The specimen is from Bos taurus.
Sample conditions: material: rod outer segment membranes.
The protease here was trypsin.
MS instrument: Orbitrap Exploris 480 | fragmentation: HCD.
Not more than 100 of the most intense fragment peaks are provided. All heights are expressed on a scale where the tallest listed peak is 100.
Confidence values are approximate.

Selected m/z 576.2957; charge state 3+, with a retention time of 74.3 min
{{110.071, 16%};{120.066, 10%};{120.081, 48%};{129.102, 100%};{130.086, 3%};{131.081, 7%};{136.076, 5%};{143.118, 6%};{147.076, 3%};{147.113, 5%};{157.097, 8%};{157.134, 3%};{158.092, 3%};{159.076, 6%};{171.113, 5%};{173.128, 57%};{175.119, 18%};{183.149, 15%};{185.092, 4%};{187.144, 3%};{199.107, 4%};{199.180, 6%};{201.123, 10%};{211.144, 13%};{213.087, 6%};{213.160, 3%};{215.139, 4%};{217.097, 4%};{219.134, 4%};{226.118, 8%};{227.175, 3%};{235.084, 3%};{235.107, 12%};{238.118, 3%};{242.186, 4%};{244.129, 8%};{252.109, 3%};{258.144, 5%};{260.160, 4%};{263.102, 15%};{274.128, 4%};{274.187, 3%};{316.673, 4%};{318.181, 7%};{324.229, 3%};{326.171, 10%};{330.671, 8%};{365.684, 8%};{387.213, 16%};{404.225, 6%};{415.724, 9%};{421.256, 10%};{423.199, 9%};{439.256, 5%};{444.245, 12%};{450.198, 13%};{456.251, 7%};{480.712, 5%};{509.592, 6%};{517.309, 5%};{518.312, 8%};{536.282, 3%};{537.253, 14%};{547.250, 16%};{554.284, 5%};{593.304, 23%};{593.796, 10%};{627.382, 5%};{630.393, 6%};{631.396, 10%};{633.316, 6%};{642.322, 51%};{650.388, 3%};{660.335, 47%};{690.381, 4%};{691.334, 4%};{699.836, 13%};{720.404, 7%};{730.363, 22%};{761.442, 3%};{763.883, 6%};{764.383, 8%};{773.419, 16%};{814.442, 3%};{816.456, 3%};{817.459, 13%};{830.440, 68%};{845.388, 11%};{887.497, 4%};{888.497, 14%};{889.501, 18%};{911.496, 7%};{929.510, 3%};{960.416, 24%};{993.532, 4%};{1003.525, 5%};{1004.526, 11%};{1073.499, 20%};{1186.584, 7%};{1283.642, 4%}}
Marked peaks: 175.119 -> y(1) | 274.187 -> y(2) | 421.256 -> y(3) | 536.282 -> y(4) | 593.304 -> y(5) | 730.363 -> y(6) | 365.684 -> y(6)^2 | 845.388 -> y(7) | 423.199 -> y(7)^2 | 960.416 -> y(8) | 480.712 -> y(8)^2 | 1073.499 -> y(9) | 537.253 -> y(9)^2 | 1186.584 -> y(10) | 593.796 -> y(10)^2 | 1283.642 -> y(11) | 642.322 -> y(11)^2 | 699.836 -> y(12)^2 | 763.883 -> y(13)^2 | 509.592 -> y(13)^3 | 201.123 -> b(2) | 444.245 -> b(4) | 158.092 -> y(1)-17 | 404.225 -> y(3)-17 | 633.316 -> y(11)-18^2 | 173.128 -> a(2) | 324.229 -> internal-PLL | 326.171 -> internal-DPL | 439.256 -> internal-DPLL | 554.284 -> internal-PLLDD | 110.071 -> immonium H | 120.081 -> immonium F | 764.383 -> y(13)^2 iso1
Candidates, best first:
1. SLKDPLLDDHGDFVR | confident
Modified residues: none
Mass error: -1.9 ppm
Intensity explained: 41%
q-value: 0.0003
Peptide ends: one end was not made by the enzyme
Residues the ladder does not order: S1-L2